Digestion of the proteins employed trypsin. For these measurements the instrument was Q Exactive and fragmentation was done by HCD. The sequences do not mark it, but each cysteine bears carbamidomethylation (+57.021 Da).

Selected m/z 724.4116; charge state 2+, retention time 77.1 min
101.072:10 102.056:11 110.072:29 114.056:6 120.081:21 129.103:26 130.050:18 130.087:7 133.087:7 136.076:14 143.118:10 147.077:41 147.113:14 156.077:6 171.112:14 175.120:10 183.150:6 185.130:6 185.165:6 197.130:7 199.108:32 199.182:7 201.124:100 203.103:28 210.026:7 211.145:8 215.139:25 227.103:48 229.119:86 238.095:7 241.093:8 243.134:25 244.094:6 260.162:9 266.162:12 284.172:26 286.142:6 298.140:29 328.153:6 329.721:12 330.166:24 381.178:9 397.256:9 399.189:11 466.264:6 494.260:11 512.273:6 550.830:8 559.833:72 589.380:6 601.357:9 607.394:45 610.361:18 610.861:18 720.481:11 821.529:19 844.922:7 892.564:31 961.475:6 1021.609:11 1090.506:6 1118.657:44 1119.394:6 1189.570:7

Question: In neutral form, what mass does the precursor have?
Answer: Computed: 1446.809 Da. Method: (m/z − 1.00728) × 2.

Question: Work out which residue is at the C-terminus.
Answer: The residue is lysine (K).

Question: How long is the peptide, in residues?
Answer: A total of 13 residues.

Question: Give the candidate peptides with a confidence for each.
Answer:
1) DITPEATLPLLHK	0.99

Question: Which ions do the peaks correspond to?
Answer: 102.056 (immonium E), 110.072 (immonium H), 129.103 (y1-H2O), 130.087 (y1-NH3), 147.113 (y1), 171.112 (int. TP-CO), 183.150 (int. LP-CO), 197.130 (int. IT-H2O), 199.108 (int. TP), 201.124 (a2), 211.145 (int. LP), 215.139 (int. IT), 227.103 (int. PE), 229.119 (b2), 266.162 (y2-H2O), 284.172 (y2), 298.140 (int. PEA), 328.153 (int. TPE), 330.166 (b3), 397.256 (y3), 399.189 (int. TPEA), 512.273 (int. PEATL), 550.830 (y10-H2O^2+), 559.833 (y10^2+), 601.357 (y11-H2O^2+), 607.394 (y5), 610.361 (y11^2+), 610.861 (y11^2+ isotope), 720.481 (y6), 821.529 (y7), 892.564 (y8), 1021.609 (y9), 1118.657 (y10)

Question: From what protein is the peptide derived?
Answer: Molybdopterin biosynthesis protein CNX1 (AXG93_4295s1190, A0A176WB58), residues 546 to 558 (other genes whose proteins hold it: 1).

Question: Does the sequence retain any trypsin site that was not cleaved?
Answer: Zero missed sites.